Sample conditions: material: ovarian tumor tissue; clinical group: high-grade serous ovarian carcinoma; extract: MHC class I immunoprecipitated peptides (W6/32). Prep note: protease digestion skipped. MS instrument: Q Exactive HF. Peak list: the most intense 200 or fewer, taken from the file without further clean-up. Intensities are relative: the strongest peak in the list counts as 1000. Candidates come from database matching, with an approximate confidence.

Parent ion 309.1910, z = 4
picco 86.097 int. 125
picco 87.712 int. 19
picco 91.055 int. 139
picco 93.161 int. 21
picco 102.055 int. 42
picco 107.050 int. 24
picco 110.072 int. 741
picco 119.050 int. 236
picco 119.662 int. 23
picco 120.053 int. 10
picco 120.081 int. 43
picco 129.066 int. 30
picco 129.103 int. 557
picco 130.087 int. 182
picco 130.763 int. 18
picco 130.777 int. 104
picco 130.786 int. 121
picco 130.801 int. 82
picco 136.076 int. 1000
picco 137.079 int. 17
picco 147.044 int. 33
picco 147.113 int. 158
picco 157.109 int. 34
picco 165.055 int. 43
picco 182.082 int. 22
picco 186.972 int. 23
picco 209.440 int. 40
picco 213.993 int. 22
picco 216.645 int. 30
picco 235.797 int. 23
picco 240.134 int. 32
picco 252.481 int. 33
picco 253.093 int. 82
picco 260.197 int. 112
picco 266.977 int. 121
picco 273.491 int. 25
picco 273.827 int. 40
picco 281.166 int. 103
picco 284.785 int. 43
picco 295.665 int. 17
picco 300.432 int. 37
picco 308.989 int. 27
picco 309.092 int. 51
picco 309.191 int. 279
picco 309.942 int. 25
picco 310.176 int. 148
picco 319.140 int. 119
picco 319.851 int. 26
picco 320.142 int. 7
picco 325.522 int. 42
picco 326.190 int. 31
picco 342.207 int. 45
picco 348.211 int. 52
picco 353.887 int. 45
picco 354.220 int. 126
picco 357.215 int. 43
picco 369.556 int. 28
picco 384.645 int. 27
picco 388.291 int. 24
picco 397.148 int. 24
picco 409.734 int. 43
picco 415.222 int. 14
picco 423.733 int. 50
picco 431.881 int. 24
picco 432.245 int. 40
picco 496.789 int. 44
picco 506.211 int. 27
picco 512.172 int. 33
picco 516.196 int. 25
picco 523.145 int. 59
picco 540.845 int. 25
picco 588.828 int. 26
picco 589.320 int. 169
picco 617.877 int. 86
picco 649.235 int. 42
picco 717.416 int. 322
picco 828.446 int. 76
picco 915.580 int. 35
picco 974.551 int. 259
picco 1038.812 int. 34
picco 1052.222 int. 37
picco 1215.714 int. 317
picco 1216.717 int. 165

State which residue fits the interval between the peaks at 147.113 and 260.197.
With a residue mass of 113.084, leucine or isoleucine (L/I) matches the gap of 113.084.

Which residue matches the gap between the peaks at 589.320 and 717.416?
A residue mass of 128.095, that of lysine (K), matches the observed gap of 128.096.

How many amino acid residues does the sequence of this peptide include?
9 residues.

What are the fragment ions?
86.097,imm(L/I)
102.055,imm(E)
120.081,imm(F)
129.103,y1-H2O
130.087,y1-NH3
147.113,y1
157.109,b2^2
260.197,y2
309.191,p^4
325.522,b7^3
388.291,y3
415.222,b6-NH3^2
423.733,b6^2
589.320,b4
717.416,b5
828.446,b6-H2O
974.551,b7

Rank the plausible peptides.
RRFEKEKLK (very strong, 99%)

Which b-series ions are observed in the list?
b2, b4, b5, b6 and b7.

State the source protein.
Integrin beta-2 (ITGB2, P05107), residues 736 to 744.

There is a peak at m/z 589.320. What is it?
The ion observed at m/z 589.320 is b4. It represents the first 4 residues (RRFE), charge 1+.

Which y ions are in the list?
y1, y2 and y3.